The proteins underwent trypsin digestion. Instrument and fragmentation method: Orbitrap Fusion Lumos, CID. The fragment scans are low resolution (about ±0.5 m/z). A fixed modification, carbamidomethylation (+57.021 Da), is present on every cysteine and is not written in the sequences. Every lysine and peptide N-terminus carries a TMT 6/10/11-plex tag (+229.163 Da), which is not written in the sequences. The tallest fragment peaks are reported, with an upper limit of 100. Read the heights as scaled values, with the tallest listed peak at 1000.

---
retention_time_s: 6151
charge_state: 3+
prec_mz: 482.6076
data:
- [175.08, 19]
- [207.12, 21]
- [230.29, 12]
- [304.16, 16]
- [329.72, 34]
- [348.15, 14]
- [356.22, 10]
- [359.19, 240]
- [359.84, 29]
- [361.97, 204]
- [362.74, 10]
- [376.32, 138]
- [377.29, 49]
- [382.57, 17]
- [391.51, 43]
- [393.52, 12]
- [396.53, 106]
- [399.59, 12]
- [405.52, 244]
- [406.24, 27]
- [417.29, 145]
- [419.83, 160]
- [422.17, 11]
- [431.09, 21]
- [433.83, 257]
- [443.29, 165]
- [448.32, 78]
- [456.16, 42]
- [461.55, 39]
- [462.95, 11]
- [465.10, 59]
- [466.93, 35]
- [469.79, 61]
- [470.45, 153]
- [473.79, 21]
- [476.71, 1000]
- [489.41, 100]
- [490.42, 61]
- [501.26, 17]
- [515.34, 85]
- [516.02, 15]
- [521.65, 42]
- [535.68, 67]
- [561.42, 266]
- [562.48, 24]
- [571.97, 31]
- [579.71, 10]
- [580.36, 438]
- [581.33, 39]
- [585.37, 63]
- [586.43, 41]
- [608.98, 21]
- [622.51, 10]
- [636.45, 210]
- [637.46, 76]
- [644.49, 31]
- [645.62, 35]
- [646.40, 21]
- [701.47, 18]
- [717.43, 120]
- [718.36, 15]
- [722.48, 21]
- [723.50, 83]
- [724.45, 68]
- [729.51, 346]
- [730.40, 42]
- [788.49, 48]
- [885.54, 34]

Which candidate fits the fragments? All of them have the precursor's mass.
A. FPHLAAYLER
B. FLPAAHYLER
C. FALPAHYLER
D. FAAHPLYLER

C. Matched b and y ion counts: 14 for A, 15 for B, 18 for C and 11 for D.

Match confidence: 0.99
Fragment annotation: 417.29 y3+, 580.36 y4+, 717.43 y5+, 359.19 y5++, 788.49 y6+, 885.54 y7+, 443.29 y7++, 448.32 b2+, 561.42 b3+, 729.51 b5+, 433.83 b6++, 515.34 b7++, 571.97 b8++, 636.45 b9++, 476.71 prec-H2O+++, 562.48 b3+ 13C, 581.33 y4+ 13C, 718.36 y5+ 13C, 730.40 b5+ 13C